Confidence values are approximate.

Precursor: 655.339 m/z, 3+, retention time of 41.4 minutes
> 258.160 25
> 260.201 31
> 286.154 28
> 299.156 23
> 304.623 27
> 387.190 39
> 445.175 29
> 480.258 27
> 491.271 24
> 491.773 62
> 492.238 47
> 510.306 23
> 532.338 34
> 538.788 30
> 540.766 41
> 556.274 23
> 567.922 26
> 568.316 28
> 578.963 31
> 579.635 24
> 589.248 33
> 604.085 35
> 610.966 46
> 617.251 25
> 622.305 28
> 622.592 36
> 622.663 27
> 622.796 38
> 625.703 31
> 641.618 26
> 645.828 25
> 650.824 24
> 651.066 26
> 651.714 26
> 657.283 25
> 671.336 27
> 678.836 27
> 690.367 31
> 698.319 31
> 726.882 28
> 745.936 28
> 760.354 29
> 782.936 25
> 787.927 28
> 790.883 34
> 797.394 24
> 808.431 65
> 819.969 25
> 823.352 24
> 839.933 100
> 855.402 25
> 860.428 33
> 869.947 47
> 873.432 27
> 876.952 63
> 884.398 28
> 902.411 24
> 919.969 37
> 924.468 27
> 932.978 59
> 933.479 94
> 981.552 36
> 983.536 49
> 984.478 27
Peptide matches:
1. VWIDHGFQPYNFSLLK	0.90
Chemical formula: C96H134N22O23; Calculated mass: 1962.9992 Da; Intensity explained: 26%; Backbone bonds with an ion: 7 of 15; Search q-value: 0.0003; Neutral mass: 1962.995 Da
Peak assignments:
> 258.160 25 "a2"
> 260.201 31 "y2"
> 286.154 28 "b2"
> 299.156 23 "unassigned"
> 304.623 27 "unassigned"
> 387.190 39 "unassigned"
> 445.175 29 "unassigned"
> 480.258 27 "unassigned"
> 491.271 24 "y8^2"
> 491.773 62 "unassigned"
> 492.238 47 "b8^2"
> 510.306 23 "unassigned"
> 532.338 34 "unassigned"
> 538.788 30 "unassigned"
> 540.766 41 "b9^2"
> 556.274 23 "unassigned"
> 567.922 26 "unassigned"
> 568.316 28 "unassigned"
> 578.963 31 "unassigned"
> 579.635 24 "unassigned"
> 589.248 33 "unassigned"
> 604.085 35 "unassigned"
> 610.966 46 "unassigned"
> 617.251 25 "unassigned"
> 622.305 28 "b10^2"
> 622.592 36 "unassigned"
> 622.663 27 "unassigned"
> 622.796 38 "unassigned"
> 625.703 31 "unassigned"
> 641.618 26 "unassigned"
> 645.828 25 "unassigned"
> 650.824 24 "unassigned"
> 651.066 26 "unassigned"
> 651.714 26 "unassigned"
> 657.283 25 "unassigned"
> 671.336 27 "unassigned"
> 678.836 27 "unassigned"
> 690.367 31 "unassigned"
> 698.319 31 "unassigned"
> 726.882 28 "unassigned"
> 745.936 28 "unassigned"
> 760.354 29 "unassigned"
> 782.936 25 "unassigned"
> 787.927 28 "unassigned"
> 790.883 34 "unassigned"
> 797.394 24 "unassigned"
> 808.431 65 "unassigned"
> 819.969 25 "unassigned"
> 823.352 24 "unassigned"
> 839.933 100 "y14^2"
> 855.402 25 "b7"
> 860.428 33 "unassigned"
> 869.947 47 "unassigned"
> 873.432 27 "unassigned"
> 876.952 63 "unassigned"
> 884.398 28 "unassigned"
> 902.411 24 "unassigned"
> 919.969 37 "unassigned"
> 924.468 27 "y15-NH3^2"
> 932.978 59 "y15^2"
> 933.479 94 "y15^2 iso1"
> 981.552 36 "y8"
> 983.536 49 "unassigned"
> 984.478 27 "unassigned"

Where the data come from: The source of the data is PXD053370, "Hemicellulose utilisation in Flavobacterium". Species sampled: Flavobacterium sp. F52. Recorded for this sample: strain: DSM2064 (UW101); material: whole cells; medium: minimal A medium with xyloglucan. The digest was prepared with trypsin. Instrument used: Orbitrap Fusion.